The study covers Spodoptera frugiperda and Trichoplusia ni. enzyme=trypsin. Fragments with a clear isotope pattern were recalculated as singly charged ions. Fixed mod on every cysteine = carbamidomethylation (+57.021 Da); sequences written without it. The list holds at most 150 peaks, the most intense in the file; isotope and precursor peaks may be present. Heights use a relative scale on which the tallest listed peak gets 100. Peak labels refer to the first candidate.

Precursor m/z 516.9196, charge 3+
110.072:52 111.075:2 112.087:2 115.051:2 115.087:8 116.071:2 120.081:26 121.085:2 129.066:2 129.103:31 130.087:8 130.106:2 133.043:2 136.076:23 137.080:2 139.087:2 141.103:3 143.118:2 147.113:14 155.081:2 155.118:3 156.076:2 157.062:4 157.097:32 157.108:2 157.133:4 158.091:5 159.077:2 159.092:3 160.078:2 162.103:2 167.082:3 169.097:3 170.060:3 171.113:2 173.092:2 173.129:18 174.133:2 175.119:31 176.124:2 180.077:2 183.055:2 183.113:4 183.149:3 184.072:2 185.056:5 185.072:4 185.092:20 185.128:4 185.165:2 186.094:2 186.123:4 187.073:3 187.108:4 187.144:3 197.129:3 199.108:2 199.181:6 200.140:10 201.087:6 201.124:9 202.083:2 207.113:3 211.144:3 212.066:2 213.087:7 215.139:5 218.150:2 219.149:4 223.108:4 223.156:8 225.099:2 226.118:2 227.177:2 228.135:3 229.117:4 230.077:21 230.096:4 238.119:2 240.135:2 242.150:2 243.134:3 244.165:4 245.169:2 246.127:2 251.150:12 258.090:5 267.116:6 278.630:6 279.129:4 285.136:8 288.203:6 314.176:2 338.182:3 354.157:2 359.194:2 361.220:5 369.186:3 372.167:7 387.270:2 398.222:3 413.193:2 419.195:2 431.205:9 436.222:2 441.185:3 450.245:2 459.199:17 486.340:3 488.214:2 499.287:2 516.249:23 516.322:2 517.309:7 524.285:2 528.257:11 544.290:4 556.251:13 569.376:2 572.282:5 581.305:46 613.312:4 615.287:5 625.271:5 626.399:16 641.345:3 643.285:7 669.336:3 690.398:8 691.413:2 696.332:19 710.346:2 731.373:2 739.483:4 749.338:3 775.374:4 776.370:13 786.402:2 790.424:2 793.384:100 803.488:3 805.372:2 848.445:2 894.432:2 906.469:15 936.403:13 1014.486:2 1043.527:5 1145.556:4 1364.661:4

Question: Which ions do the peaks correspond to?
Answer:
110.072 → H immonium
111.075 → H immonium iso1
112.087 → R-NH3 immonium
120.081 → F immonium
121.085 → F immonium iso1
136.076 → Y immonium
137.080 → Y immonium iso1
157.097 → a2
157.108 → y1-H2O
158.091 → y1-NH3
167.082 → b2-H2O
169.097 → internal SV-H2O
175.119 → y1
176.124 → y1 iso1
183.149 → internal LP-CO
185.092 → b2
186.094 → b2 iso1
187.108 → internal SV
211.144 → internal LP
213.087 → internal PD
223.156 → internal HL-CO
251.150 → internal HL
285.136 → internal FH
354.157 → internal SFH-H2O
361.220 → y3
372.167 → internal SFH
398.222 → internal FHL
419.195 → internal PSSF
459.199 → internal SSFH
488.214 → b5-H2O
524.285 → y4
556.251 → internal PSSFH
581.305 → y5
615.287 → a6
625.271 → b6-H2O
643.285 → b6
669.336 → internal PSSFHL
696.332 → y6
775.374 → y7-H2O
793.384 → y7
906.469 → y8
1043.527 → y9
1364.661 → y12

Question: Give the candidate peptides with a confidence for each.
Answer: SPSSFHLPDGYSVR, 99%

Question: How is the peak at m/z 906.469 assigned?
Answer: m/z 906.469 is labelled y8, which refers to the last 8 residues (LPDGYSVR), charge 1+.